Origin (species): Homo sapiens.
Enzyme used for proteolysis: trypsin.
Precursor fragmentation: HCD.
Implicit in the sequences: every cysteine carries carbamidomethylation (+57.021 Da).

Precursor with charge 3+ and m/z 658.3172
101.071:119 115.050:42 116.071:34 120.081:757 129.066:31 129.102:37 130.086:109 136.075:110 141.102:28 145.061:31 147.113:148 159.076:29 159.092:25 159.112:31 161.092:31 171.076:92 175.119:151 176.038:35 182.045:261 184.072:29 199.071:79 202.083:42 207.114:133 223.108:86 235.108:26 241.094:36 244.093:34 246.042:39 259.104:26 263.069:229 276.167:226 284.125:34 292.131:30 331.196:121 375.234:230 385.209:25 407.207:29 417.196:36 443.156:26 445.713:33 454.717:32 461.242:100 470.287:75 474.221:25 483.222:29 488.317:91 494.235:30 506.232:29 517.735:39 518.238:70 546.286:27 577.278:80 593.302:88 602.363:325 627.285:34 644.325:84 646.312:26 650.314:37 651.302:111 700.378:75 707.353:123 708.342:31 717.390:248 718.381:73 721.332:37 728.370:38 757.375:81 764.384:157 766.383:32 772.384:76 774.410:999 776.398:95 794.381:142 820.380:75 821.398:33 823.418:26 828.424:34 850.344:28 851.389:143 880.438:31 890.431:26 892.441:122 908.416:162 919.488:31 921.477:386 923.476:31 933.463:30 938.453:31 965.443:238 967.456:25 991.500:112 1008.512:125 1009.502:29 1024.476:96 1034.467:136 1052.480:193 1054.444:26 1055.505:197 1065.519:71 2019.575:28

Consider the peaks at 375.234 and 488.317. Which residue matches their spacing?
Between the peaks lies a gap of 113.083, matching leucine or isoleucine (L/I), for which the residue mass is 113.084.

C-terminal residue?
Arginine [R].

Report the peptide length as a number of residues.
20 residues long.

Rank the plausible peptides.
SYRSVGGSGGGSFGDNLVTR, fairly high

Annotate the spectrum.
- y7, 774.410
- imm F, 120.081
- y8, 921.477
- y5, 602.363
- y6, 717.390
- b11, 965.443
- y3, 375.234
- y2, 276.167
- b12, 1052.480
- b10, 908.416
- y1, 175.119
- b9, 851.389
- b8, 794.381
- b12-H2O, 1034.467
- internal SF-CO, 207.114
- y9, 1008.512
- b7, 707.353
- y9-NH3, 991.500
- imm Y, 136.075
- y8++, 461.242
- a12, 1024.476
- y4, 488.317
- b5, 593.302
- a2, 223.108
- y7-NH3, 757.375
- y10, 1065.519
- b12-NH3++, 518.238
- internal GGS, 202.083
- internal GG, 115.050
- b12-H2O++, 517.735
- b6, 650.314
- b9-H2O++, 417.196
- b10-H2O++, 445.713
- a8, 766.383
- b10++, 454.717
- internal GS, 145.061
- b4, 494.235
- internal GSF, 292.131
- b11++, 483.222
- b3, 407.207
- internal GGS-H2O, 184.072
- internal SF, 235.108
- internal GGSG, 259.104
- b11-H2O++, 474.221